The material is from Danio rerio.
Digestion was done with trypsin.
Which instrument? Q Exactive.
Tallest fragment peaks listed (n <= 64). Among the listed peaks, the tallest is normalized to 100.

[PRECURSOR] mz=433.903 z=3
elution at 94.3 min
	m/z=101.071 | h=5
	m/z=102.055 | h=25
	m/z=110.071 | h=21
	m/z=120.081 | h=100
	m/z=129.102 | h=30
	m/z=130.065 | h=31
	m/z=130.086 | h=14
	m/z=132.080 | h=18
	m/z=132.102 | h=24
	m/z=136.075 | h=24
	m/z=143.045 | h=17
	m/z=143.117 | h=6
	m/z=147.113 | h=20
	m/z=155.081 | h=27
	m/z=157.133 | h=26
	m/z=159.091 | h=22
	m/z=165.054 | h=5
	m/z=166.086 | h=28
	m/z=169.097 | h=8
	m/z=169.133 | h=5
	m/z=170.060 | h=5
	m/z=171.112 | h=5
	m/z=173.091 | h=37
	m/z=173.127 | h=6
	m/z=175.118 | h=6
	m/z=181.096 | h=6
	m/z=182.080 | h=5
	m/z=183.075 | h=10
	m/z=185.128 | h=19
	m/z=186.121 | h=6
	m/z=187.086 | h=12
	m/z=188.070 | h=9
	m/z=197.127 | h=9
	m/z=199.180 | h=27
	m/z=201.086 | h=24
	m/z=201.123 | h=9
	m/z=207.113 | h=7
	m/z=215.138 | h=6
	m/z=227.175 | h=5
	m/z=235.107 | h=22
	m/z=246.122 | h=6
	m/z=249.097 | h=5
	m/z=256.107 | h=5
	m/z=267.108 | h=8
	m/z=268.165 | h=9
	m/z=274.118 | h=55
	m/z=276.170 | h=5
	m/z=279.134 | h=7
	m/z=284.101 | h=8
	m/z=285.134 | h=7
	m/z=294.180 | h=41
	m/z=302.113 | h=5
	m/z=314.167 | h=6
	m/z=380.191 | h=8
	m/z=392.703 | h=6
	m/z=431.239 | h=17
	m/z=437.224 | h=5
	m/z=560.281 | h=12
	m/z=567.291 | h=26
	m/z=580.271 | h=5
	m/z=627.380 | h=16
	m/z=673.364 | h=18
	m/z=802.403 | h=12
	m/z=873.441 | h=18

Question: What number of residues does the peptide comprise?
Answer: 11 residues in total.

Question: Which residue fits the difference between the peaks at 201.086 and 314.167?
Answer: The observed gap, 113.081, agrees with the residue mass of leucine or isoleucine (L/I), 113.084.

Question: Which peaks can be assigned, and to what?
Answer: 147.113 y1 +K, 294.180 y2 +F, 431.239 y3 +H, 560.281 y4 +E, 673.364 y5 +I, 802.403 y6 +E, 873.441 y7 +A, 437.224 y7^2, 201.086 b2 +EA, 314.167 b3 +I, 129.102 y1-H2O, 130.086 y1-NH3, 276.170 y2-H2O, 392.703 y6-H2O^2, 183.075 b2-H2O, 102.055 a1, 173.091 a2, 380.191 internal IEH, 110.071 imm(H), 120.081 imm(F)

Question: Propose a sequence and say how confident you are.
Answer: EAIIAEIEHFK [high]

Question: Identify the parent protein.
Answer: Uncharacterized protein LOC566445 (si:dkey-183i3.5, A0AB13A9X0), residues 229 to 239.

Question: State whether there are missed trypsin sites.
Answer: Count: 0.

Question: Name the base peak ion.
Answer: At m/z 120.081: imm(F), corresponding to the immonium ion of phenylalanine.

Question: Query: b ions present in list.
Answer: b2 and b3.